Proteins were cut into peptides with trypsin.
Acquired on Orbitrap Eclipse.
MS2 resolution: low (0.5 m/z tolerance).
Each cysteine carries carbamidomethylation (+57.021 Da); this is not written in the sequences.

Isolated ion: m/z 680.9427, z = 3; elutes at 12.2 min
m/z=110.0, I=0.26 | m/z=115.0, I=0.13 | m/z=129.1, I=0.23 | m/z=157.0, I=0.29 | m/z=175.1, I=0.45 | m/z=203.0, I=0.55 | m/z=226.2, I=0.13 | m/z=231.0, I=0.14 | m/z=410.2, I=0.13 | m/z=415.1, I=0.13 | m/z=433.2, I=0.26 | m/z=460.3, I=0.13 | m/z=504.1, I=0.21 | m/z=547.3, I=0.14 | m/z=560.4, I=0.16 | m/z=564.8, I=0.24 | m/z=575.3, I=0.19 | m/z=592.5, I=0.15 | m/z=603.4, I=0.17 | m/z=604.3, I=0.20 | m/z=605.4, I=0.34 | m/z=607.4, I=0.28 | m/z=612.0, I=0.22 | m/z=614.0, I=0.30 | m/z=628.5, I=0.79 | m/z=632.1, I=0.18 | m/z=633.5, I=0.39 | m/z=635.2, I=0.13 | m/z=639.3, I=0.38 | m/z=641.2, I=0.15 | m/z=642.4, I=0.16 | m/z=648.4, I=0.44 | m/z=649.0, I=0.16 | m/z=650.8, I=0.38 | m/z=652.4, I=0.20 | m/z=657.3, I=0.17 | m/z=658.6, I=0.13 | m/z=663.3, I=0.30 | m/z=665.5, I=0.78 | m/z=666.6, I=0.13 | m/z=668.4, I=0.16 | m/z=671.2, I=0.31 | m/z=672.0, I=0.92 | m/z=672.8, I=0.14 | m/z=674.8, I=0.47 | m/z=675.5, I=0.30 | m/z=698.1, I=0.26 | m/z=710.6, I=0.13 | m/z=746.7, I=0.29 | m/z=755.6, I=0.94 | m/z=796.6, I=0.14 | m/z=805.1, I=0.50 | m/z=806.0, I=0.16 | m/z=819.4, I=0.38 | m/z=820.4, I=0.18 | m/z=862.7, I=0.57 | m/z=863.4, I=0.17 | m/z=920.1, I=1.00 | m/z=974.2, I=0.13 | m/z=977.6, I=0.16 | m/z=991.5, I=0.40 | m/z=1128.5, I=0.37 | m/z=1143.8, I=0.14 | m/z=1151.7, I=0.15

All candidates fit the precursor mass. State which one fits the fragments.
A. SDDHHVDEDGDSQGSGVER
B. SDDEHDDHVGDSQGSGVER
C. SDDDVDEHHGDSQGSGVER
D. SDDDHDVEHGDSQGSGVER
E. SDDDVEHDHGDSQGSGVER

C
Matched b and y ion counts: 16 for A, 15 for B, 20 for C, 17 for D and 18 for E.

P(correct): 0.99
What each peak is: 110.0 -> imm. H, 175.1 -> y_1 or a_2, 203.0 -> b_2, 410.2 -> y_8 2+, 415.1 -> b_4-H2O, 433.2 -> b_4, 460.3 -> y_4, 504.1 -> y_14 3+ or a_5, 547.3 -> y_5, 564.8 -> y_11 2+, 575.3 -> y_16 3+, 604.3 -> y_6, 612.0 -> b_11 2+, 633.5 -> y_12 2+, 698.1 -> y_13 2+, 755.6 -> y_14 2+, 805.1 -> y_15 2+, 819.4 -> y_8, 820.4 -> y_8 isotope, 862.7 -> y_16 2+, 920.1 -> y_17 2+, 977.6 -> y_18 2+, 991.5 -> y_10, 1128.5 -> y_11